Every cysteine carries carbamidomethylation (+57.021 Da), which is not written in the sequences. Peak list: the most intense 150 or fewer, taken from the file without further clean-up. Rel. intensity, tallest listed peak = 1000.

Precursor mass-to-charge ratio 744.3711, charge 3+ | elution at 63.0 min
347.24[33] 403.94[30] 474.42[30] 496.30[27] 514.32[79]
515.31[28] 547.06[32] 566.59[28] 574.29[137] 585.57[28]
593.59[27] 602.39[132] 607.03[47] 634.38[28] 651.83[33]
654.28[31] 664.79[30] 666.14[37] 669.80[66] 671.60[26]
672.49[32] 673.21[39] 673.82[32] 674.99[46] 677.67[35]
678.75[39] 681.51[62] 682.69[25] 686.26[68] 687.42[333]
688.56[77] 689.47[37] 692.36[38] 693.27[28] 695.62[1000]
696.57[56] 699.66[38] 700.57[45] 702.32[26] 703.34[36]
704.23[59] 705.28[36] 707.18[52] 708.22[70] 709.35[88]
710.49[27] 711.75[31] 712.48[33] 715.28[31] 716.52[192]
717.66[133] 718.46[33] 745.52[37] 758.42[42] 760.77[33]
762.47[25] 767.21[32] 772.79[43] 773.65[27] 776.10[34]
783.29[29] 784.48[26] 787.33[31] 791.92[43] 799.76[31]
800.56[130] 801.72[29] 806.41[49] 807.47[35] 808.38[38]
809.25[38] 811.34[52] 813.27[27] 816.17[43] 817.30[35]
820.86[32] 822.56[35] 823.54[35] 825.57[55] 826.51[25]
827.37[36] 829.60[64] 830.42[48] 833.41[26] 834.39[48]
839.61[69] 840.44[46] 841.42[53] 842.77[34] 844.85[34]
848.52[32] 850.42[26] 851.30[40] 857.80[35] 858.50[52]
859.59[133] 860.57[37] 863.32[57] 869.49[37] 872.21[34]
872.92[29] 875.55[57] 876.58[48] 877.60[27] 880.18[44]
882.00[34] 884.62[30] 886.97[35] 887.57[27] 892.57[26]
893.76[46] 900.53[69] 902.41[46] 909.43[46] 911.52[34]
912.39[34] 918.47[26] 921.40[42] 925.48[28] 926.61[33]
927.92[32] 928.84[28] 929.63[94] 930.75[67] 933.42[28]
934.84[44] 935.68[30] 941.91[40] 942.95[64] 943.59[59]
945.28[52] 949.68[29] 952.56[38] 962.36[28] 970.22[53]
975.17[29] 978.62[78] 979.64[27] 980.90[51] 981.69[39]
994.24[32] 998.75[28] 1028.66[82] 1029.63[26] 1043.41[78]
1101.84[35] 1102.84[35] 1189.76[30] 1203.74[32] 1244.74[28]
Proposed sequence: AAQSGVSQEAVCNEIINIAEK
Estimated confidence: 99%
Intensity explained: 21%
Species: Mus musculus
Order not shown by the fragments: A1-V6, S7-E9, A10-V11, C12-N13, N17-I18, A19-K21
Identified fragments: 347.24 (y3) | 514.32 (b6) | 515.31 (b6 M+1) | 574.29 (y5) | 602.39 (y10(2+)) | 687.42 (y6) | 688.56 (y6 M+1) | 716.52 (b14(2+)) | 800.56 (y7) | 801.72 (y7 M+1) | 858.50 (b9) | 859.59 (y15(2+)) | 929.63 (y8) | 930.75 (y8 M+1) | 1028.66 (b11) | 1029.63 (b11 M+1) | 1203.74 (y10)

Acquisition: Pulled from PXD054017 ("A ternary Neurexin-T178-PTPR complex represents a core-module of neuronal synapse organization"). Species listed for the study: Mus musculus and Rattus norvegicus. Experimental condition: material: brain membrane fraction; treatment: affinity purification with anti-RTN4R; method: Orbitrap Elite, CID top10. The enzyme used for digestion was trypsin. MS2 resolution: low (0.5 m/z tolerance).